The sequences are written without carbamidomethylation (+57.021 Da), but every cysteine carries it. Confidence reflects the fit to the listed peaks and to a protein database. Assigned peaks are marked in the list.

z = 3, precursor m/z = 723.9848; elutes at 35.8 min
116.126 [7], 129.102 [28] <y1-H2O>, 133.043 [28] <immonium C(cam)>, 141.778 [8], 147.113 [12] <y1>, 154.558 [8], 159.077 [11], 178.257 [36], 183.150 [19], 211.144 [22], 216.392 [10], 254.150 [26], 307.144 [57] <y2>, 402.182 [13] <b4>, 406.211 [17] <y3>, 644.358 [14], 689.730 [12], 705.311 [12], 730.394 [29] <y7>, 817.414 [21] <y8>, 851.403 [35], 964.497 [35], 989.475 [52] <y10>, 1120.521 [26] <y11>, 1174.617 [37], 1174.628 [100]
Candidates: {"ICAGASGVSSCMGDSGGPLVCK": "highly likely"}
Mass error: +0.1 ppm; Bond coverage: 8 of 21; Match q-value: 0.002; Specificity: one end was not made by the enzyme; Order not shown by the fragments: I1-G4, A5-C11, G13-D14, G16-L19

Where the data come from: Experimental condition: material: chymotrypsinogen protein. The proteins underwent trypsin digestion. Note that fragmentation was by HCD.